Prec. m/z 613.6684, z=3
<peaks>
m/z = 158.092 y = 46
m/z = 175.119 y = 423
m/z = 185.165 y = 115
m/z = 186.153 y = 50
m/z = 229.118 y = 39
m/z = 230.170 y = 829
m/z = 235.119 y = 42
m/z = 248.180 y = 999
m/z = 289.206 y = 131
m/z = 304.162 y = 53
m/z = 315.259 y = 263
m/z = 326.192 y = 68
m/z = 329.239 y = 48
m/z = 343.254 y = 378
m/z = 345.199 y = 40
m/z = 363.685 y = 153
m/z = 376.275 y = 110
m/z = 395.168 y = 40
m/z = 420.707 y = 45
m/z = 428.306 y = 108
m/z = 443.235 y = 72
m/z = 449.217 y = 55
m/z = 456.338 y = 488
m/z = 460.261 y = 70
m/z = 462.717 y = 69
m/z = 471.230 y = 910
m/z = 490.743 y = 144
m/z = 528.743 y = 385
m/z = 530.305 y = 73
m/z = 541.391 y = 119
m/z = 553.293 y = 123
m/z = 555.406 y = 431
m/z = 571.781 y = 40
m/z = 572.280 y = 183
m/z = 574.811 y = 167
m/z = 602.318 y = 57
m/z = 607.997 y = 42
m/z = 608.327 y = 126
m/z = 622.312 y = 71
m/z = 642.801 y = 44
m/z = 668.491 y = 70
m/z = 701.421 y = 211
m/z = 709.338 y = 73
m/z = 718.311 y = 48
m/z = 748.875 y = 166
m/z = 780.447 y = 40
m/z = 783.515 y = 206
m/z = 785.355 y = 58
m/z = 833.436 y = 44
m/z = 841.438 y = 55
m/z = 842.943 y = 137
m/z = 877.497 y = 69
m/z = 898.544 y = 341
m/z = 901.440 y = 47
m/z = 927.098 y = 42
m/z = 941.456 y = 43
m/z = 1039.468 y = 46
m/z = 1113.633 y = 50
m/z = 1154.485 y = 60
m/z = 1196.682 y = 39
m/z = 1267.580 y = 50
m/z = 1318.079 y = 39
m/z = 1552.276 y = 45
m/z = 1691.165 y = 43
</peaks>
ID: [+229.1629]-ILVLDDTNHERER
Confidence: secure, 99%
Next best: none in contention
Modifications: a TMT 6/10/11-plex tag on the N-terminus
Molecular formula: C75[13C]4H132N23[15N]O26
Intensity explained: 61%
Cleavages seen: 11 of 12
Protein: 2',3'-cyclic-nucleotide 3'-phosphodiesterase (CNP, P09543)
Residues: 118-130
Protein's organism: Homo sapiens
Residues the ladder does not order: H9-E10
Assigned peaks:
175.119 → y1
304.162 → y2
460.261 → y3
363.685 → y5^2
420.707 → y6^2
941.456 → y7
471.230 → y7^2
528.743 → y8^2
642.801 → y10^2
748.875 → y12^2
343.254 → b1
456.338 → b2
555.406 → b3
668.491 → b4
783.515 → b5
898.544 → b6
1113.633 → b8
158.092 → y1-17
443.235 → y3-17
572.280 → y4-17
709.338 → y5-17
462.717 → y7-17^2
1154.485 → y9-17
315.259 → a1
607.997 → precursor-17^3
229.118 → int(LD)
230.170 → whole tag

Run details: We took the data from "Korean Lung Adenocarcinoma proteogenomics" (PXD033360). The biological source of the sample is Homo sapiens. The sample: material: lung tissue; clinical group: never-smoker lung adenocarcinoma without EGFR or ALK alteration; extract: tryptic peptides, high-pH reversed-phase fraction, global proteome; fraction: 12. The enzyme used for digestion was trypsin. MS2 spectra: HCD, acquired on Q Exactive.